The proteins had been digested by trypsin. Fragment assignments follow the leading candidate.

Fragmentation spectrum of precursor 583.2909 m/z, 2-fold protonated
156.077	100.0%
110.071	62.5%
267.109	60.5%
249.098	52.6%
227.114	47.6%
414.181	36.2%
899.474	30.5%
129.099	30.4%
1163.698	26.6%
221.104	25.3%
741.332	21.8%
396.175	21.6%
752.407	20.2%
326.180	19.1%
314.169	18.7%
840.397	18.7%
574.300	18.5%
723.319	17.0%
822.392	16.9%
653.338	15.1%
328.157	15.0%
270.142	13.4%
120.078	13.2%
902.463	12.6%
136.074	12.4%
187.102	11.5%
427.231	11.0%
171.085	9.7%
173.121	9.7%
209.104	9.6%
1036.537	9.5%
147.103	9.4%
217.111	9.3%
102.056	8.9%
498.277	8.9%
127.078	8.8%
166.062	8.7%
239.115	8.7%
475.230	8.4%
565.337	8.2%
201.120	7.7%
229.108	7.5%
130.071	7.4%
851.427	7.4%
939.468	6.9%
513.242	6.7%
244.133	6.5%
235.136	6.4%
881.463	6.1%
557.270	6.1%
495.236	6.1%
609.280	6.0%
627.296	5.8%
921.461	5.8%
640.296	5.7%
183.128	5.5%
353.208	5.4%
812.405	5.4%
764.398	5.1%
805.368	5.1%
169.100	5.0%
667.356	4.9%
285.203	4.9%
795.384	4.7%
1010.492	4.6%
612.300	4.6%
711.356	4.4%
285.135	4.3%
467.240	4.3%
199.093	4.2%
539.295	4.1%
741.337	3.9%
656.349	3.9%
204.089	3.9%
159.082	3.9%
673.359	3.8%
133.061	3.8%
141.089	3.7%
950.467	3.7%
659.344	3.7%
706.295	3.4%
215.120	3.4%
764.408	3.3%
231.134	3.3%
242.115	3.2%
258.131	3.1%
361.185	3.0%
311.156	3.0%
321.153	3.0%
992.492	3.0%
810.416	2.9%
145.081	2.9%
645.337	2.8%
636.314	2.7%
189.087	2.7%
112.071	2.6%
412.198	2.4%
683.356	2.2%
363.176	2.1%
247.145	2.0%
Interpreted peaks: 102.06 a1+, 110.07 H immonium, 120.08 F immonium, 156.08 y1+, 209.10 y2-H2O+, 227.11 y2+, 239.12 a2+, 247.15 FV internal, 249.10 b2-H2O+, 267.11 b2+, 285.14 HF internal, 326.18 y3+, 361.19 FVN internal, 414.18 b3+, 427.23 VNNV internal, 475.23 FVNN internal, 495.24 b4-H2O+, 513.24 b4+, 539.30 y5+, 609.28 b5-H2O+, 627.30 b5+, 636.31 y6-NH3+, 653.34 y6+, 723.32 b6-H2O+, 741.33 b6+, 752.41 y7+, 812.41 a7+, 822.39 b7-H2O+, 840.40 b7+, 899.47 y8+, 921.46 b8-H2O+, 939.47 b8+, 992.49 b9-H2O+, 1036.54 y9+
Peptide call: EHFVNNVVAH, secure
Elemental formula: C52H76N16O15 | Theoretical neutral mass: 1164.5676 Da | Error: -0.3 ppm | Intensity explained: 57% | Measured neutral mass: 1164.567 Da | Order not shown by the fragments: none